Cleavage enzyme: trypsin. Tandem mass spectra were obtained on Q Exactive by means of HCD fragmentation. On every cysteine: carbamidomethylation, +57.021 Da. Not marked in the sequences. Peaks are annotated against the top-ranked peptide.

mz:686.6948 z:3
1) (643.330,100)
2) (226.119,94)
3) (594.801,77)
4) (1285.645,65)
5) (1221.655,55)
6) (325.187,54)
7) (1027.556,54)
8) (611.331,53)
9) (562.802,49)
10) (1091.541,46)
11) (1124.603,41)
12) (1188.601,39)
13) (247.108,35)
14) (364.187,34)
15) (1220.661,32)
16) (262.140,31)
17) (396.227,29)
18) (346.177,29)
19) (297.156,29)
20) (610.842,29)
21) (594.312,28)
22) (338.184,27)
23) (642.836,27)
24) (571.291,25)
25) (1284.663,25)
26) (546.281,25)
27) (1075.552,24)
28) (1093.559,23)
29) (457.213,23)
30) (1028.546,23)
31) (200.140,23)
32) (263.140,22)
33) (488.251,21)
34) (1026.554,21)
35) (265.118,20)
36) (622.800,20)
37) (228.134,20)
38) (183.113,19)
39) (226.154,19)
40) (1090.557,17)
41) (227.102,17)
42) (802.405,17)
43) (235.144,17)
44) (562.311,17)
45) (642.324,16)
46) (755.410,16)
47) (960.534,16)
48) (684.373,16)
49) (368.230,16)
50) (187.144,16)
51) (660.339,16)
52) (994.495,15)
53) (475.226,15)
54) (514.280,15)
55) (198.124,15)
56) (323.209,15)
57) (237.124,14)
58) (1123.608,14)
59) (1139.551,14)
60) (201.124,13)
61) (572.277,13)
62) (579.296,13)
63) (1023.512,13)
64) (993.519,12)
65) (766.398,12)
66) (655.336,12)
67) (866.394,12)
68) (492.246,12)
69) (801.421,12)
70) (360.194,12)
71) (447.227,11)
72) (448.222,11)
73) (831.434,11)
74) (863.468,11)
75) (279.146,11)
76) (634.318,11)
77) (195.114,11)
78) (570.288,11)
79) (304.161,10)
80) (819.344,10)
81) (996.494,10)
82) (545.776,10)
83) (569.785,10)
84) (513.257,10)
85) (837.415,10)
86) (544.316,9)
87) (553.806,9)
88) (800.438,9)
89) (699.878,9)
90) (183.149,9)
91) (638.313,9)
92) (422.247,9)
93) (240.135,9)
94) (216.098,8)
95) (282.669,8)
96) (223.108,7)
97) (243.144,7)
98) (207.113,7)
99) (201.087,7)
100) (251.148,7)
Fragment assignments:
mz,ion
262.140,y_2 +DK
866.394,y_7
994.495,y_8 +K
1091.541,y_9 +P
546.281,y_9^2
1188.601,y_10 +P
594.801,y_10^2
1285.645,y_11 +P
643.330,y_11^2
699.878,y_12^2 +I
297.156,b_3 +APQ
396.227,b_4 +V
660.339,b_6 +YT
514.280,y_9-CH4SO^2
1124.603,y_10-CH4SO
562.802,y_10-CH4SO^2
1221.655,y_11-CH4SO
611.331,y_11-CH4SO^2
634.318,y_11-H2O^2
279.146,b_3-H2O
642.324,b_6-H2O
755.410,b_7-H2O
368.230,a_4
323.209,int PPK
325.187,int PQV
346.177,int VYT-H2O
364.187,int VYT
488.251,int PQVY
492.246,int QVYT
Proposed peptide: APQVYTIPPPKEQ[+0.9840]M[+15.9949]AKDK
Estimated probability: 90%
Modified residues: deamidation on Q13 and oxidation on M14; Calculated monoisotopic mass: 2057.0503 Da; Mass error: +5.9 ppm; Matched intensity: 44%; Observed mass: 2057.063 Da; Order taken from the database: A1-Q3, Y5-T6, E12-K16, D17-K18